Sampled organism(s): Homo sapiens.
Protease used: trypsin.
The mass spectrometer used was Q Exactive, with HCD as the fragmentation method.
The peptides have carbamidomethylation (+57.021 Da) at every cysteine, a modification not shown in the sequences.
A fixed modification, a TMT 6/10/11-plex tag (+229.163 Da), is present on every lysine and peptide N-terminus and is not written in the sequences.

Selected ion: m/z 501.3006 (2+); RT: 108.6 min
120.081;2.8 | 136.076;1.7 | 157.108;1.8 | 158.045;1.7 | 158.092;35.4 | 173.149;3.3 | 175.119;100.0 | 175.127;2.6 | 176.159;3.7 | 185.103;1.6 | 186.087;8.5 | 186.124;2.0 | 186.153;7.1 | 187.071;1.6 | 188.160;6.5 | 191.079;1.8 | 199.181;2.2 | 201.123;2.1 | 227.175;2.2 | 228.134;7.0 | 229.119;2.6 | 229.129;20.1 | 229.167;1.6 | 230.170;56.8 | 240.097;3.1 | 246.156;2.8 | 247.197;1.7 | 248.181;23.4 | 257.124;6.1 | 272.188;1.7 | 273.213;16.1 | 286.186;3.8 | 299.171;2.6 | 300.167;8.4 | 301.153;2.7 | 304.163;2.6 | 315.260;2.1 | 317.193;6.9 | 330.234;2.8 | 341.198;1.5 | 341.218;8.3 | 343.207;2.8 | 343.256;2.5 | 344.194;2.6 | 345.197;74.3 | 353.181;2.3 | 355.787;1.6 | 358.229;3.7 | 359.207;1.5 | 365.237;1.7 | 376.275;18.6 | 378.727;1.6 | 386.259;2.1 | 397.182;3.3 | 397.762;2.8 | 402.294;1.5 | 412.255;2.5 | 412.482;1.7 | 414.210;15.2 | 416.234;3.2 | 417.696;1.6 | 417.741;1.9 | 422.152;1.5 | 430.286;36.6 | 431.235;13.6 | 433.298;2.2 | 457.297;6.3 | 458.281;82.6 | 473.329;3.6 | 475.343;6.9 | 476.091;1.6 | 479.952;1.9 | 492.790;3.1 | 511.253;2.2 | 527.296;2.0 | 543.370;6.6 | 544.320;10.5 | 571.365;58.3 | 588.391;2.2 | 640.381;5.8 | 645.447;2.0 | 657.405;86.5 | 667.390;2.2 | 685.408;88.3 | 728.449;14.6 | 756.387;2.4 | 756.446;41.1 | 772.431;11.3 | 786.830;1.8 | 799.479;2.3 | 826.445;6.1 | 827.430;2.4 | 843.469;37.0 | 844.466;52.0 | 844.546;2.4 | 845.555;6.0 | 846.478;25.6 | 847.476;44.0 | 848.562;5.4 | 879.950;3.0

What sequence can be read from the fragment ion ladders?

In neutral form, the 2+ precursor at m/z 501.3006 has a mass of 1000.587 Da.

The y ions, taken from the C-terminus, build up from water plus a proton (19.018):
y1 175.119: +156.101 = R
y2 246.156: +71.037 = A
y3 317.193: +71.037 = A
y4 431.235: +114.042 = N
y5 544.320: +113.085 = L/I
y6 657.405: +113.085 = L/I
Difference between MH+ and the last y ion: 344.19 = D with the terminal +229.16

Stepping through the b ions from the N-terminus, beginning from a proton (1.007):
b1 345.197: +344.190 = D with the terminal +229.16
b2 458.281: +113.084 = L/I
b3 571.365: +113.084 = L/I
b4 685.408: +114.043 = N
b5 756.446: +71.038 = A
Between the last b ion and the whole peptide (MH+ - H2O): 227.14 = possibly A + R, or L/I + N, or Q + V

Peptide matched to the spectrum: DIINAAR, computed mass 1000.587 Da. The steps do not tell L from I, so the letters chosen there are not shown by the ladders.

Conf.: very strong
Matched peaks: 175.119: y1 | 685.408: b4 | 657.405: y6 | 458.281: b2 | 345.197: b1 | 571.365: b3 | 230.170: intact tag | 756.446: b5 | 430.286: a2 | 158.092: y1-NH3 | 229.129: y2-NH3 | 414.210: y4-NH3 | 728.449: a5 | 431.235: y4 | 544.320: y5 | 186.087: int NA | 300.167: y3-NH3 | 341.218: int IIN | 228.134: int IN | 317.193: y3 | 543.370: a3 | 257.124: int NAA | 640.381: y6-NH3 | 492.790: precursor-NH3++ | 246.156: y2 | 299.171: int INA | 412.255: int IINA | 227.175: int II | 199.181: int II-CO | 527.296: y5-NH3 | 157.108: y1-H2O